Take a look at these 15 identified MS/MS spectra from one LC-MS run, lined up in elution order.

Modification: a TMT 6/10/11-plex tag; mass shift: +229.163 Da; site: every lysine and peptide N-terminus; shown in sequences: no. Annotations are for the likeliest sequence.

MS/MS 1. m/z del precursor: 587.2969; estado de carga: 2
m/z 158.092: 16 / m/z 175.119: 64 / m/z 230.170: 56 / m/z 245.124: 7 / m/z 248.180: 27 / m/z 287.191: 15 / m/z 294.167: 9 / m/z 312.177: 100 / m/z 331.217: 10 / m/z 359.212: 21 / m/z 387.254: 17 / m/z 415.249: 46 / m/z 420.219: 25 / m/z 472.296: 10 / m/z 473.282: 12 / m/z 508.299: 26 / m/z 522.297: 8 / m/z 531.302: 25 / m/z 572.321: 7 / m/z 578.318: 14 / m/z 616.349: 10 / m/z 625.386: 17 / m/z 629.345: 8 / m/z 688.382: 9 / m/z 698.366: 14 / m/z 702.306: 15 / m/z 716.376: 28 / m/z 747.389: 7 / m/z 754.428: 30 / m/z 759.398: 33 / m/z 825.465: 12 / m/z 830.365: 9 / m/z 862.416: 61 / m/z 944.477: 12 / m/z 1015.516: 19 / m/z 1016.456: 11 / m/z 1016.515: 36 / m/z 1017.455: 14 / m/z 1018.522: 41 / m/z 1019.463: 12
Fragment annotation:
| m/z | ion |
|---|---|
| 312.18 | y2 |
| 175.12 | y1 |
| 862.42 | b6 |
| 230.17 | whole tag |
| 359.21 | b1 |
| 158.09 | y1-NH3 |
| 616.35 | b4 |
| 472.30 | b2 |
| 331.22 | a1 |
| 294.17 | y2-H2O |
| 747.39 | b5 |
Peptide matches:
1. ELSGMDHR (99%)

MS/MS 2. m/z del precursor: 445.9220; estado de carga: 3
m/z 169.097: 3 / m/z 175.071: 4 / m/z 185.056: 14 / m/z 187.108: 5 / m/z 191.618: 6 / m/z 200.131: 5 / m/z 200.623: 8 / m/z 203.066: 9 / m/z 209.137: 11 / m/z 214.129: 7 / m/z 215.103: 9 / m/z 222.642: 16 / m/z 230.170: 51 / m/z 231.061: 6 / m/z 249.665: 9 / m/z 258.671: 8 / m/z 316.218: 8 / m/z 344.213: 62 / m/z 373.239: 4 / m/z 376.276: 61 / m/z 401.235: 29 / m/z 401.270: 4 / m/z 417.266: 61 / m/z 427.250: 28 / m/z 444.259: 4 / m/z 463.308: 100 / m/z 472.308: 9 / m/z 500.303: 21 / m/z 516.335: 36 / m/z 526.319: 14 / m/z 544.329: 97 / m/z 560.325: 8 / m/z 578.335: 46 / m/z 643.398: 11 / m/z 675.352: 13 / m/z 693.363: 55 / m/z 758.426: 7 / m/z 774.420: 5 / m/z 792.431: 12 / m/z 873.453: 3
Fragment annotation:
| m/z | ion |
|---|---|
| 463.31 | y2 |
| 544.33 | b3 |
| 344.21 | b1 |
| 417.27 | a2 |
| 376.28 | y1 |
| 693.36 | y4 |
| 230.17 | whole tag |
| 578.34 | y3 |
| 516.34 | a3 |
| 427.25 | b2-H2O |
| 526.32 | b3-H2O |
| 185.06 | int. DS-H2O |
| 675.35 | y4-H2O |
| 792.43 | y5 |
| 643.40 | b4 |
| 203.07 | int. DS |
| 215.10 | int. VD |
| 316.22 | a1 |
| 560.33 | y3-H2O |
| 758.43 | b5 |
| 231.06 | int. DD |
| 187.11 | int. VD-CO |
| 774.42 | y5-H2O |
| 175.07 | int. DS-CO |
| 873.45 | b6 |
Peptide matches:
1. NTVVDDSK (99%)

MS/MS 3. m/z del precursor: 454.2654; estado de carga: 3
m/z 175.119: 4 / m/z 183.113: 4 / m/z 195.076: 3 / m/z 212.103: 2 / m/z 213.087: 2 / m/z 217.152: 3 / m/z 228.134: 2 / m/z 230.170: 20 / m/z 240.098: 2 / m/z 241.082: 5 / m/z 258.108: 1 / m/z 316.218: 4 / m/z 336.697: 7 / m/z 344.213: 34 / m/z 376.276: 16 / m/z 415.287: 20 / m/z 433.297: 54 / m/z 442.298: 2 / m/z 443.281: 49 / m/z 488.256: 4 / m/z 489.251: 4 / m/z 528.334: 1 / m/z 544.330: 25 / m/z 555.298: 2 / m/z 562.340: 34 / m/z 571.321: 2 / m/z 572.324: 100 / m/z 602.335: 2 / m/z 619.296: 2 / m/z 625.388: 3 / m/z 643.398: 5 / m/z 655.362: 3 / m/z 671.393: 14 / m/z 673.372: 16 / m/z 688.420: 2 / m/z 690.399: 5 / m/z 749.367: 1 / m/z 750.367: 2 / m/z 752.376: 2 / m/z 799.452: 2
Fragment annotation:
| m/z | ion |
|---|---|
| 572.32 | b3 |
| 433.30 | y2 |
| 443.28 | b2 |
| 344.21 | b1 |
| 562.34 | y3 |
| 544.33 | a3 |
| 230.17 | whole tag |
| 415.29 | a2 |
| 376.28 | y1 |
| 673.37 | y4-NH3 |
| 671.39 | b4 |
| 336.70 | y4-H2O(2+) |
| 690.40 | y4 |
| 643.40 | a4 |
| 316.22 | a1 |
| 217.15 | y2(2+) |
| 799.45 | b5 |
| 228.13 | int. VQ |
| 240.10 | int. QE-H2O |
| 555.30 | b3-NH3 |
| 258.11 | int. QE |
Peptide matches:
1. NVEVQEGK (99%)

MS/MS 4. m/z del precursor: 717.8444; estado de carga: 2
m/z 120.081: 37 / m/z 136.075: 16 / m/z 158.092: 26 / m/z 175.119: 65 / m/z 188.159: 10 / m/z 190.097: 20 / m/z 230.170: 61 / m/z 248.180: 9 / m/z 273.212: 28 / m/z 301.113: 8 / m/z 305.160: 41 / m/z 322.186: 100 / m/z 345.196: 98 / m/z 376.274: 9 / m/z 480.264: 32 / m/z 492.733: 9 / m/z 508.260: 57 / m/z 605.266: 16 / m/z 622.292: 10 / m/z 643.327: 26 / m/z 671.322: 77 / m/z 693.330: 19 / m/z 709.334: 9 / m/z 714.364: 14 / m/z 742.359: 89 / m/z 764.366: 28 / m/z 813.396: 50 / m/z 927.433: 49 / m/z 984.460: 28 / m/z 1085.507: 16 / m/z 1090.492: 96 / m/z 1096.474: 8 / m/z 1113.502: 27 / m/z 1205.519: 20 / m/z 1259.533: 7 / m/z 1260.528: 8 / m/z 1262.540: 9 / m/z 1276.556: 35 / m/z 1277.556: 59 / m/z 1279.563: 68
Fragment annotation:
| m/z | ion |
|---|---|
| 322.19 | y2 |
| 345.20 | b1 |
| 1090.49 | y9 |
| 742.36 | b4 |
| 671.32 | b3 |
| 175.12 | y1 |
| 230.17 | whole tag |
| 508.26 | b2 |
| 813.40 | b5 |
| 927.43 | b6 |
| 305.16 | y2-NH3 |
| 120.08 | imm(F) |
| 480.26 | a2 |
| 984.46 | b7 |
| 764.37 | y7 |
| 1113.50 | b8 |
| 643.33 | a3 |
| 158.09 | y1-NH3 |
| 693.33 | y6 |
| 605.27 | y5-NH3 |
| 1085.51 | a8 |
| 136.08 | imm(Y) |
| 714.36 | a4 |
| 622.29 | y5 |
| 709.33 | precursor-NH3(2+) |
| 1096.47 | b8-NH3 |
| 301.11 | int. NGE |
Peptide matches:
1. DYYAANGEFR (99%)

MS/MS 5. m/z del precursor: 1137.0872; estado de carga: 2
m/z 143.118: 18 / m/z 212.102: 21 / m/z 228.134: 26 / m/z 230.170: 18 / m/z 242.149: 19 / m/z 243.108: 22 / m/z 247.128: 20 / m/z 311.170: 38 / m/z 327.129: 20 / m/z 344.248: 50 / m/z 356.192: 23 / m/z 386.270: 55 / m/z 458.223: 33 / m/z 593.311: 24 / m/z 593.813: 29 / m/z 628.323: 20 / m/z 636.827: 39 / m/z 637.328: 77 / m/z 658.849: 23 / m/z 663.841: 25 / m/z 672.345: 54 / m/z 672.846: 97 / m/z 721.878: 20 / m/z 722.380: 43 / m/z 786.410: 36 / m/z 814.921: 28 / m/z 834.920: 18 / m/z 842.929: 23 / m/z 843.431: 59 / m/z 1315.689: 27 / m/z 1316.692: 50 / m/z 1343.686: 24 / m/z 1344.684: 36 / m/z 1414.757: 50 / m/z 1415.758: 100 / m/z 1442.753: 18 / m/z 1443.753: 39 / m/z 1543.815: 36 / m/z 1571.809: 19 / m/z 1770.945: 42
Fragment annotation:
| m/z | ion |
|---|---|
| 386.27 | b1 |
| 672.35 | b11(2+) |
| 1414.76 | a12 |
| 636.83 | b10(2+) |
| 1344.68 | b11 iso1 |
| 458.22 | y4-H2O |
| 1315.69 | a11 |
| 228.13 | int. GGI |
| 1343.69 | b11 |
| 842.93 | b15(2+) |
| 356.19 | int. AVQG |
| 243.11 | int. QGG |
| 721.88 | b12(2+) |
| 628.32 | y6-H2O |
| 247.13 | y2 |
| 1442.75 | b12 |
| 230.17 | whole tag |
Peptide matches:
1. RPQQSSASNSAVQGGIQTDI (90%)

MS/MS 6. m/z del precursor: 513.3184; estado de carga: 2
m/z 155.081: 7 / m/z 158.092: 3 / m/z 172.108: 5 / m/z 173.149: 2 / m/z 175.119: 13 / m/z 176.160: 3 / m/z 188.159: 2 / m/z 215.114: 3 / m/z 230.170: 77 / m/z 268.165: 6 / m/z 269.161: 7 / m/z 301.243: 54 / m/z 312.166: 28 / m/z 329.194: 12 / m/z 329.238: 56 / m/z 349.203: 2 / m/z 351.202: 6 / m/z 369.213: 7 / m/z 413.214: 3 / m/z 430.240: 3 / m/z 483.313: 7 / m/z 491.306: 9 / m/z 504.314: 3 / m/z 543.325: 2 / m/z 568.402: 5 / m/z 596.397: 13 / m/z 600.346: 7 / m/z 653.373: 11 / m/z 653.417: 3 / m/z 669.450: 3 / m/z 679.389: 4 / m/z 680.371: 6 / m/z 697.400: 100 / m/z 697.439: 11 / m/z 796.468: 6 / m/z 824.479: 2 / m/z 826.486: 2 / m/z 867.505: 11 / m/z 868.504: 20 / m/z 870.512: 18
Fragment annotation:
| m/z | ion |
|---|---|
| 697.40 | y7 |
| 230.17 | whole tag |
| 329.24 | b1 |
| 301.24 | a1 |
| 312.17 | y3-NH3 |
| 175.12 | y1 |
| 596.40 | b4 |
| 329.19 | y3 |
| 697.44 | b5 |
| 483.31 | b3 |
| 600.35 | y6 |
| 155.08 | int. PG |
| 369.21 | int. PGLT |
| 680.37 | y7-NH3 |
| 268.17 | int. PGL |
| 568.40 | a4 |
| 679.39 | y7-H2O |
| 430.24 | y4 |
| 215.11 | y2-NH3 |
| 158.09 | y1-NH3 |
| 413.21 | y4-NH3 |
| 504.31 | precursor-H2O(2+) |
| 669.45 | a5 |
| 349.20 | y7(2+) |
| 543.33 | y5 |
Peptide matches:
1. VPGLTPGR (99%)

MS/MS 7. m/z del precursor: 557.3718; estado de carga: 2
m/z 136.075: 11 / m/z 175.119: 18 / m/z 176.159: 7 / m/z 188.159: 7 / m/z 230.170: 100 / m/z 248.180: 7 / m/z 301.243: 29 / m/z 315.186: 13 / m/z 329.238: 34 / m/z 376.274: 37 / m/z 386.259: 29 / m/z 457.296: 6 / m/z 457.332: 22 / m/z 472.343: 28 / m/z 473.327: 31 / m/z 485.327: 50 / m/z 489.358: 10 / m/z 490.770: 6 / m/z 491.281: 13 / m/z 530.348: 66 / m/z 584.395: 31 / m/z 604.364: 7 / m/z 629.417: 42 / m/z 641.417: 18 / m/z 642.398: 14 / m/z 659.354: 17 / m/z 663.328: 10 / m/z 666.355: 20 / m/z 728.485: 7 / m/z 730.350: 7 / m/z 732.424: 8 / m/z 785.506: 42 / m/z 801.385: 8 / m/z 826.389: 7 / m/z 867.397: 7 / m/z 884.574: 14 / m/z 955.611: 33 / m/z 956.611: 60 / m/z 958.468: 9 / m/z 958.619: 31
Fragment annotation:
| m/z | ion |
|---|---|
| 230.17 | whole tag |
| 530.35 | y3 |
| 485.33 | b3 |
| 629.42 | y4 |
| 785.51 | y6 |
| 376.27 | y1 |
| 329.24 | b1 |
| 473.33 | y2 |
| 584.40 | b4 |
| 301.24 | a1 |
| 386.26 | b2 |
| 457.33 | a3 |
| 641.42 | b5 |
| 728.49 | y5 |
Peptide matches:
1. VGVVGPK (99%)

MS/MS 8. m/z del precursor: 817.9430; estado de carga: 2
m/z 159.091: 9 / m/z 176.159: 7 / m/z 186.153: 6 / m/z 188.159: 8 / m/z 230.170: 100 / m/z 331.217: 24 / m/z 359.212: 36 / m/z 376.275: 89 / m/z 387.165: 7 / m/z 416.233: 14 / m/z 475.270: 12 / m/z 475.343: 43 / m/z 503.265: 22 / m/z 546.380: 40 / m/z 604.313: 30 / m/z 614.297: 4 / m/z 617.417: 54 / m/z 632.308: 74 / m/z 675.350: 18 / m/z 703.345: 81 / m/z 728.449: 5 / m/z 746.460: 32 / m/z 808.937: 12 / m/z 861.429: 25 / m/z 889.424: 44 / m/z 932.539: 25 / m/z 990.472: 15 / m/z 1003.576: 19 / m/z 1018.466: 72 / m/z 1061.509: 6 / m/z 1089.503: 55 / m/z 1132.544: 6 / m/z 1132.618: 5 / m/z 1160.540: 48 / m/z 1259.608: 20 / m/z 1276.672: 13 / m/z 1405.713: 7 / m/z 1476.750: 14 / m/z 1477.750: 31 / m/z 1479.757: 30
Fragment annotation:
| m/z | ion |
|---|---|
| 230.17 | whole tag |
| 376.28 | y1 |
| 703.35 | b5 |
| 632.31 | b4 |
| 1018.47 | b7 |
| 1089.50 | b8 |
| 617.42 | y4 |
| 1160.54 | b9 |
| 889.42 | b6 |
| 475.34 | y2 |
| 546.38 | y3 |
| 359.21 | b1 |
| 746.46 | y5 |
| 604.31 | a4 |
| 861.43 | a6 |
| 932.54 | y6 |
| 331.22 | a1 |
| 503.27 | b3 |
| 1259.61 | b10 |
| 1003.58 | y7 |
| 675.35 | a5 |
| 990.47 | a7 |
| 416.23 | b2 |
| 1276.67 | y10 |
| 475.27 | a3 |
| 808.94 | precursor-H2O(2+) |
| 159.09 | imm(W) |
| 387.17 | int. EAW |
| 1132.54 | a9 |
| 1061.51 | a8 |
| 1132.62 | y8 |
| 728.45 | y5-H2O |
| 614.30 | b4-H2O |
Peptide matches:
1. EGSEAWEAAVK (99%)

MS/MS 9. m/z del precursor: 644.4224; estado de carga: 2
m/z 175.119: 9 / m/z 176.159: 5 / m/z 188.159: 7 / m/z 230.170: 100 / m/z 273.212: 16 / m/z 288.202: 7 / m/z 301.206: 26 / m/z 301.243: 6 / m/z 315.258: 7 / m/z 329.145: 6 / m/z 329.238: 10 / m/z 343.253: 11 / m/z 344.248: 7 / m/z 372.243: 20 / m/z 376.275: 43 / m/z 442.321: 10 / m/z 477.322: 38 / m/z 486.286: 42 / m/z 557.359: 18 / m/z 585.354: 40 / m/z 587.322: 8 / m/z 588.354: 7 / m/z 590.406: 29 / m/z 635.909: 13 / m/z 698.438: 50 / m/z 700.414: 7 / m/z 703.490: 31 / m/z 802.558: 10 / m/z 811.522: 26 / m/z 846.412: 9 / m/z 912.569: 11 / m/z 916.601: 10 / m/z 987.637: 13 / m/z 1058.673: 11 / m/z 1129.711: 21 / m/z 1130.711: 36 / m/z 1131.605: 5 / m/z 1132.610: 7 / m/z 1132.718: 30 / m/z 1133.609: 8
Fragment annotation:
| m/z | ion |
|---|---|
| 230.17 | whole tag |
| 698.44 | b5 |
| 376.28 | y1 |
| 486.29 | b3 |
| 585.35 | b4 |
| 477.32 | y2 |
| 703.49 | y4 |
| 590.41 | y3 |
| 301.21 | b1 |
| 811.52 | b6 |
| 372.24 | b2 |
| 557.36 | a4 |
| 273.21 | a1 |
| 987.64 | y7 |
| 635.91 | precursor-NH3(2+) |
| 912.57 | b7 |
| 916.60 | y6 |
| 802.56 | y5 |
| 344.25 | a2 |
Peptide matches:
1. AANVLITK (99%)

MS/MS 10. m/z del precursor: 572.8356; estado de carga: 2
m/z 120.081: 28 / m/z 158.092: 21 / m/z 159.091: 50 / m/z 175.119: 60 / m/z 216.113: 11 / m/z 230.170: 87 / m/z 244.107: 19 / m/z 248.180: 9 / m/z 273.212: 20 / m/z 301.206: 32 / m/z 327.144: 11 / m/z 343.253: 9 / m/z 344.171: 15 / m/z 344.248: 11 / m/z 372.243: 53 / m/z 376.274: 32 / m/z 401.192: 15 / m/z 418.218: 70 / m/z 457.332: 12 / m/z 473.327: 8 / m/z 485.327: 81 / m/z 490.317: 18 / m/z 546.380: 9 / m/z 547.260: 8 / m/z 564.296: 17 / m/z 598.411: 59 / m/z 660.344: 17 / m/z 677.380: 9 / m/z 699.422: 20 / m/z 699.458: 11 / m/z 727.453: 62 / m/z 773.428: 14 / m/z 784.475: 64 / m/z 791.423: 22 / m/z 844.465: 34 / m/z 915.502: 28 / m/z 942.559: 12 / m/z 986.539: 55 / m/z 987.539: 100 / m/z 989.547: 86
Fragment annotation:
| m/z | ion |
|---|---|
| 230.17 | whole tag |
| 485.33 | b3 |
| 418.22 | y3 |
| 784.48 | b6 |
| 727.45 | b5 |
| 175.12 | y1 |
| 598.41 | b4 |
| 372.24 | b2 |
| 159.09 | imm(W) |
| 844.47 | y7 |
| 301.21 | b1 |
| 158.09 | y1-NH3 |
| 273.21 | a1 |
| 244.11 | int. GW |
| 660.34 | y5 |
| 401.19 | y3-NH3 |
| 344.17 | y2-NH3 |
| 773.43 | y6 |
| 457.33 | a3 |
| 344.25 | a2 |
| 216.11 | int. GW-CO |
| 699.46 | a5 |
| 547.26 | y4 |
Peptide matches:
1. AAILEGWR (99%)

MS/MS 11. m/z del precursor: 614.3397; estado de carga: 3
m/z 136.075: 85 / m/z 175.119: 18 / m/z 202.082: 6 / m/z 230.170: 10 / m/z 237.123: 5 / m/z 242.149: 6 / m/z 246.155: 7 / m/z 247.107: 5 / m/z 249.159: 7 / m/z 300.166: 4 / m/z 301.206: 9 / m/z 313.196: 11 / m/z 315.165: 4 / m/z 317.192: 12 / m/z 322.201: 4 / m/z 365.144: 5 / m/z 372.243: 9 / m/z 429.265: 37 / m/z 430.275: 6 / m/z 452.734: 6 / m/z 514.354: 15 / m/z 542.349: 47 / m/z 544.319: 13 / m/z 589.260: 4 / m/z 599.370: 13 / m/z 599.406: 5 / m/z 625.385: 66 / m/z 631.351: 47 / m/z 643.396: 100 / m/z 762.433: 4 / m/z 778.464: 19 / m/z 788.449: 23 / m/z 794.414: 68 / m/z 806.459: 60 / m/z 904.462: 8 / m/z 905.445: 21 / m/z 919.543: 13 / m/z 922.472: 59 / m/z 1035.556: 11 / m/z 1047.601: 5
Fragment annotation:
| m/z | ion |
|---|---|
| 643.40 | b5 |
| 136.08 | imm(Y) |
| 794.41 | y7 |
| 625.39 | b5-H2O |
| 806.46 | b6 |
| 922.47 | y8 |
| 542.35 | b4 |
| 631.35 | y6 |
| 429.27 | b3 |
| 788.45 | b6-H2O |
| 905.45 | y8-NH3 |
| 778.46 | a6 |
| 175.12 | y1 |
| 514.35 | a4 |
| 544.32 | y5 |
| 919.54 | b7 |
| 317.19 | y3 |
| 1035.56 | y9 |
| 230.17 | whole tag |
| 372.24 | b2 |
| 301.21 | b1 |
| 904.46 | y8-H2O |
| 246.16 | y2 |
| 242.15 | int. IQ |
| 452.73 | y8-H2O(2+) |
| 202.08 | int. SN |
| 430.28 | y4 |
| 1047.60 | b8 |
| 365.14 | int. YSN |
| 300.17 | y3-NH3 |
| 315.17 | int. SNI |
Peptide matches:
1. AAGITYIQYSNIAAR (99%)

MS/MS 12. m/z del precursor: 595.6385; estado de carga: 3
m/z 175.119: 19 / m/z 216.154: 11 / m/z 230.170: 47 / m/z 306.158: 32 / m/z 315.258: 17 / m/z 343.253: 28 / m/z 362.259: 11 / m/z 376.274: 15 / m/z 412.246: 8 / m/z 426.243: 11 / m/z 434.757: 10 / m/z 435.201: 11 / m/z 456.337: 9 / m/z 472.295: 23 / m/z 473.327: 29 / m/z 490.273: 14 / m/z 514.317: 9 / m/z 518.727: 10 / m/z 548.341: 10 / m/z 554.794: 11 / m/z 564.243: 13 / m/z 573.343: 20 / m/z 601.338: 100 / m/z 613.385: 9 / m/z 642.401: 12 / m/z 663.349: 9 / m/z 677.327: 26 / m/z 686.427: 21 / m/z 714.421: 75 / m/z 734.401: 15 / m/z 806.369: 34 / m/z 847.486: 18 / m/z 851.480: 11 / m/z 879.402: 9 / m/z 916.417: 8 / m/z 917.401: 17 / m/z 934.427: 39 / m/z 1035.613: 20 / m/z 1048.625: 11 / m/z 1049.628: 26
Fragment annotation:
| m/z | ion |
|---|---|
| 601.34 | b3 |
| 714.42 | b4 |
| 230.17 | whole tag |
| 934.43 | y7 |
| 806.37 | y6 |
| 306.16 | y2 |
| 343.25 | b1 |
| 677.33 | y5 |
| 472.30 | b2 |
| 686.43 | a4 |
| 573.34 | a3 |
| 175.12 | y1 |
| 917.40 | y7-NH3 |
| 315.26 | a1 |
| 490.27 | b6(2+) |
| 564.24 | y4 |
| 435.20 | y3 |
| 851.48 | b5 |
| 426.24 | b5(2+) |
| 554.79 | b7(2+) |
| 916.42 | y7-H2O |
Peptide matches:
1. LEELHQELEEMR (99%)

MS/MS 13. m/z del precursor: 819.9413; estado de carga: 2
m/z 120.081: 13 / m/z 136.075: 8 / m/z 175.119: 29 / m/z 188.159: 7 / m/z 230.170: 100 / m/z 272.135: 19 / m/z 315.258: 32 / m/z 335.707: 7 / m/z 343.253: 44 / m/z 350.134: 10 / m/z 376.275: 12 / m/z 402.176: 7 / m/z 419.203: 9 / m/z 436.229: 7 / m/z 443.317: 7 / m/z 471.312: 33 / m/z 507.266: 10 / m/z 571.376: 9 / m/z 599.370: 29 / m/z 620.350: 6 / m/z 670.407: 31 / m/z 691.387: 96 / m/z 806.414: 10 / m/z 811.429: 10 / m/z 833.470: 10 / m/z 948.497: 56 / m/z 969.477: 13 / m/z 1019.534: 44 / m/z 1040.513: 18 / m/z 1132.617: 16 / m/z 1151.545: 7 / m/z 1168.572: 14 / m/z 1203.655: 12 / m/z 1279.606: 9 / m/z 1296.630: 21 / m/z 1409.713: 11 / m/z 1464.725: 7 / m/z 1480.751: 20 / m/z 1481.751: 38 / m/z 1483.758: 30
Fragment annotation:
| m/z | ion |
|---|---|
| 230.17 | whole tag |
| 691.39 | y6 |
| 948.50 | b6 |
| 343.25 | b1 |
| 1019.53 | b7 |
| 471.31 | b2 |
| 315.26 | a1 |
| 670.41 | b4 |
| 599.37 | b3 |
| 175.12 | y1 |
| 1296.63 | y11 |
| 272.14 | y2-NH3 |
| 1040.51 | y9 |
| 1132.62 | b8 |
| 1168.57 | y10 |
| 120.08 | imm(F) |
| 969.48 | y8 |
| 1203.66 | b9 |
| 833.47 | b5 |
| 806.41 | y7 |
| 507.27 | y4 |
| 811.43 | precursor-NH3(2+) |
| 350.13 | int. AYD |
| 1279.61 | y11-NH3 |
| 419.20 | y3-NH3 |
| 571.38 | a3 |
| 136.08 | imm(Y) |
| 436.23 | y3 |
| 443.32 | a2 |
| 1151.55 | y10-NH3 |
| 620.35 | y5 |
Peptide matches:
1. LQQAYDALAFNR (99%)

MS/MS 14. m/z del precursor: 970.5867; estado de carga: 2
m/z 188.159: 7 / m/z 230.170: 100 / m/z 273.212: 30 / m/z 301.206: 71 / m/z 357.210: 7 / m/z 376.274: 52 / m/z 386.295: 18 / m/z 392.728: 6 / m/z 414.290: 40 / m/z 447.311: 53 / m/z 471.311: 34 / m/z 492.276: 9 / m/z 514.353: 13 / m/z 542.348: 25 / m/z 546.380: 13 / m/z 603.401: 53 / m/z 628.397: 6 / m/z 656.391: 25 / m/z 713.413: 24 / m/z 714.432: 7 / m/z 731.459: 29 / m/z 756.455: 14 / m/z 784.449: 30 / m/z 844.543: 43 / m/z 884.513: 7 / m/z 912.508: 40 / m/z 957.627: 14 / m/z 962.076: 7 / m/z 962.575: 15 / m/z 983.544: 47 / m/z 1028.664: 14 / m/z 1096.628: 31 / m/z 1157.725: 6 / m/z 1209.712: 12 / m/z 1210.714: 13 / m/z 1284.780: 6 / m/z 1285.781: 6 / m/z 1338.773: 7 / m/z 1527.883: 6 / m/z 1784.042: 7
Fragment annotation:
| m/z | ion |
|---|---|
| 230.17 | whole tag |
| 301.21 | b1 |
| 603.40 | y4 |
| 447.31 | y2 |
| 376.27 | y1 |
| 983.54 | b9 |
| 844.54 | y6 |
| 912.51 | b8 |
| 414.29 | b2 |
| 471.31 | b3 |
| 1096.63 | b10 |
| 784.45 | b7 |
| 273.21 | a1 |
| 731.46 | y5 |
| 542.35 | b4 |
| 656.39 | b5 |
| 713.41 | b6 |
| 386.30 | a2 |
| 962.58 | precursor-NH3(2+) iso1 |
| 1028.66 | y8 |
| 957.63 | y7 |
| 756.46 | a7 |
| 1210.71 | b11 iso1 |
| 546.38 | y3 |
| 514.35 | a4 |
| 1209.71 | b11 |
| 714.43 | y5-NH3 |
| 962.08 | precursor-NH3(2+) |
| 884.51 | a8 |
| 1285.78 | y11 iso1 |
| 628.40 | a5 |
| 1284.78 | y11 |
Peptide matches:
1. AIGANGAQAILQGVAK (99%)

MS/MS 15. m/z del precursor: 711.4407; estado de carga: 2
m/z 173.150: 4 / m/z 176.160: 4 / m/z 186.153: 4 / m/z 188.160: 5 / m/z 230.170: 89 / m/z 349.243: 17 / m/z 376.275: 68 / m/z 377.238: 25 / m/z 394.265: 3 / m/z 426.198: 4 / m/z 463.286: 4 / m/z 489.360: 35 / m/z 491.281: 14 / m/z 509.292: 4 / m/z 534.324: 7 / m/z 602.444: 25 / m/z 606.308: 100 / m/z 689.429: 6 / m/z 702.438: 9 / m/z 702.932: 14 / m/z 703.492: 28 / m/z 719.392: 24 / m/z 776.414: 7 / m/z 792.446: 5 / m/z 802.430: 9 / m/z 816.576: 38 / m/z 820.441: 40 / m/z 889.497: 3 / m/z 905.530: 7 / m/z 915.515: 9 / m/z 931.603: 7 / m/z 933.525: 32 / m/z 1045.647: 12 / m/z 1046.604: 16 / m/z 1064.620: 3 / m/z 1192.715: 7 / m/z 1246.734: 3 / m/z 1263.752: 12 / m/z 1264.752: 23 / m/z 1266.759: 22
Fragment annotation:
| m/z | ion |
|---|---|
| 606.31 | b3 |
| 230.17 | whole tag |
| 376.28 | y1 |
| 820.44 | b5 |
| 816.58 | y5 |
| 489.36 | y2 |
| 933.53 | b6 |
| 703.49 | y4 |
| 602.44 | y3 |
| 377.24 | b1 |
| 719.39 | b4 |
| 349.24 | a1 |
| 1046.60 | b7 |
| 702.93 | precursor-NH3(2+) |
| 491.28 | b2 |
| 1045.65 | y7 |
| 915.52 | b6-H2O |
| 702.44 | precursor-H2O(2+) |
| 802.43 | b5-H2O |
| 931.60 | y6 |
| 905.53 | a6 |
| 792.45 | a5 |
| 463.29 | a2 |
Peptide matches:
1. FNDLTLIK (99%)

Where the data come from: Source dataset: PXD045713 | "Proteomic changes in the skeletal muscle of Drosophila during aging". The material is from Drosophila melanogaster. The sample: run type: fraction series; strain: w1118; material: thorax (skeletal muscle), male; mixed conditions: age 1 week and 8 weeks; fraction: 5. Protein digestion was performed with trypsin. Instrument used: Orbitrap Fusion. Fragmentation used: HCD.